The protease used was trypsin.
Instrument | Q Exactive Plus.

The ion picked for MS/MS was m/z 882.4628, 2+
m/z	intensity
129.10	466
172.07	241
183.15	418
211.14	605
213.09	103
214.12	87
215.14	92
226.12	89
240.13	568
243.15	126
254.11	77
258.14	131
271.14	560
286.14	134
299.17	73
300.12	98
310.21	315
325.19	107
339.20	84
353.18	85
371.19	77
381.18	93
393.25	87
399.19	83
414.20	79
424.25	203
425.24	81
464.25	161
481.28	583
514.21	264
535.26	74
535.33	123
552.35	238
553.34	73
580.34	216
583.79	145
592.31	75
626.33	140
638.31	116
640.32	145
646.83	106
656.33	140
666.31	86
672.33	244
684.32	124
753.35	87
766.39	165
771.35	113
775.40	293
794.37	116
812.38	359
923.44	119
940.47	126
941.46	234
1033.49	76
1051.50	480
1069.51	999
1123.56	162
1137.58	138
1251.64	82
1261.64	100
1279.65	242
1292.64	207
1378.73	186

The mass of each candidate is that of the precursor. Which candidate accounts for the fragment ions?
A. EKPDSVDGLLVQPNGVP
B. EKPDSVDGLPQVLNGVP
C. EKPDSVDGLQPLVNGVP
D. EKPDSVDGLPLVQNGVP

C; EKPDSVDGLQPLVNGVP. Matching b and y ions: 7 for A, 8 for B, 12 for C and 7 for D.

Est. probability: 99%
Identified fragments:
ion	m/z
y2	215.14
b2	258.14
b6	656.33
b7	771.35
b9	941.46
b10	1069.51
b10++	535.26
b11++	583.79
b12	1279.65
b12++	640.32
b13	1378.73
b15++	775.40
b2-H2O	240.13
b6-H2O	638.31
b7-H2O	753.35
b9-H2O	923.44
b10-H2O	1051.50
b12-H2O	1261.64
b15-H2O++	766.39
internal VNG	271.14
internal DGL	286.14
internal GLQ	299.17
internal PDS	300.12
internal PLV	310.21
internal LQP	339.20
internal PDSV	399.19
internal DGLQ	414.20
internal PLVN	424.25
internal PLVNG	481.28
internal PDSVD	514.21
internal PLVNGV	580.34